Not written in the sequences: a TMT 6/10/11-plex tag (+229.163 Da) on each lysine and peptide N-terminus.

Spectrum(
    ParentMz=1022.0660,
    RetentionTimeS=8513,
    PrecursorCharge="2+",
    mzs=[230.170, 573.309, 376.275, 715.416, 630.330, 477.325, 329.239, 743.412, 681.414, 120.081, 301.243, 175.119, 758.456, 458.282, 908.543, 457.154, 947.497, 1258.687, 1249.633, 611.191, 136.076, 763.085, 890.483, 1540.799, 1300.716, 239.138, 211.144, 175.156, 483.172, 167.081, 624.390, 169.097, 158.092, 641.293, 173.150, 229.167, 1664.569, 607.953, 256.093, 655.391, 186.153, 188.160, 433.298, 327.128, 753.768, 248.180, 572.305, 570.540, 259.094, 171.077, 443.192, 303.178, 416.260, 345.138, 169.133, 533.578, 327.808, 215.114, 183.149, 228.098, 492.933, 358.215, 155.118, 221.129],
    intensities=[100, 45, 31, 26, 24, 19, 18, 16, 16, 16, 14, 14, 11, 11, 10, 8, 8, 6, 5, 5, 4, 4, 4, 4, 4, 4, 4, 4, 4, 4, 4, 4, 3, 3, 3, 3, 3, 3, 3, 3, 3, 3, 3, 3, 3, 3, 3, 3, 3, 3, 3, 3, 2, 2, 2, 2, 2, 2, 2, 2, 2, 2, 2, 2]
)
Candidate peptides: {"VEDGIFGTSGGIGFTK": "confident"}
Modified residues: only the fixed ones; Calculated monoisotopic mass: 2042.1090 Da; Precursor mass error: +4.1 ppm; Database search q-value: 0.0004
Assigned peaks: 230.170 intact tag, 573.309 b3, 376.275 y1, 715.416 a5, 630.330 b4, 477.325 y2, 329.239 b1, 743.412 b5, 681.414 y4, 120.081 imm. F, 301.243 a1, 458.282 b2, 908.543 y7, 947.497 b7, 1249.633 b11, 890.483 b6, 1300.716 y11, 624.390 y3

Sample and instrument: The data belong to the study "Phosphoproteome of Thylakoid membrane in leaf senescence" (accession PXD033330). Source organism: Arabidopsis thaliana. Experimental condition: material: leaf thylakoid membrane; extract: phosphopeptides (Fe3+-NTA IMAC enrichment); fraction: 03. The digest was prepared with trypsin. Spectrometer: Q Exactive.